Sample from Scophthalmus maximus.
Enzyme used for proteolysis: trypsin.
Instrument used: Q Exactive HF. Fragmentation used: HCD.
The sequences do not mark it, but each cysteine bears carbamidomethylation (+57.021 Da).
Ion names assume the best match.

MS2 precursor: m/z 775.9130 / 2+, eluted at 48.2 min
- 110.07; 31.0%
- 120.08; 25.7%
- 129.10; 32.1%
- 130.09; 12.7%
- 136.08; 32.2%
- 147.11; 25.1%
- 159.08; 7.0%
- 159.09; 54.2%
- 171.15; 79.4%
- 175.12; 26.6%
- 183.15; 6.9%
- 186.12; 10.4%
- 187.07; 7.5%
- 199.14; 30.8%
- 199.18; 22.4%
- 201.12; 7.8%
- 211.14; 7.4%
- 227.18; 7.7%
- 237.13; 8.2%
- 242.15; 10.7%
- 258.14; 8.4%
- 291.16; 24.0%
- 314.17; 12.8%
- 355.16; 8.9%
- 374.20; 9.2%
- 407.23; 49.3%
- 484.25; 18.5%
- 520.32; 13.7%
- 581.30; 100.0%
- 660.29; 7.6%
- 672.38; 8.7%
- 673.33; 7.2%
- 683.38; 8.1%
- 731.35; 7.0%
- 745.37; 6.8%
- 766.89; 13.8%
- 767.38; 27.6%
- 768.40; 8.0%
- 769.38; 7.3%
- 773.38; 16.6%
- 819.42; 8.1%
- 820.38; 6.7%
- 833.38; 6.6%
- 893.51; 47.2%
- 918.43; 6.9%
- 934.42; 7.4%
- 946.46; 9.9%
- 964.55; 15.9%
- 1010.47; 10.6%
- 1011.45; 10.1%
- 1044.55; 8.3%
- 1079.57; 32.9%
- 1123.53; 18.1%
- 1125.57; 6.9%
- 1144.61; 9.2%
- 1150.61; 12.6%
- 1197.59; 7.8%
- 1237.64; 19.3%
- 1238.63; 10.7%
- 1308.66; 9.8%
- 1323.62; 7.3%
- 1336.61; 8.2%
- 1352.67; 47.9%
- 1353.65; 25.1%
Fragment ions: 147.11: y_1; 407.23: y_3; 520.32: y_4; 683.38: y_5; 893.51: y_7; 964.55: y_8; 1079.57: y_9; 1150.61: y_10; 1237.64: y_11; 1352.67: y_12; 199.14: b_2; 314.17: b_3; 129.10: y_1-H2O; 130.09: y_1-NH3; 171.15: a_2; 159.08: int SA; 183.15: int PL-CO; 187.07: int AD; 211.14: int PL; 355.16: int ADAP; 136.08: immonium Y
Candidate: VVDSADAPLYLPYK (prob. 0.99)
Theoretical neutral mass: 1549.8028 Da | Matched intensity: 44% | Measured neutral mass: 1549.811 Da | Specificity: one end was not made by the enzyme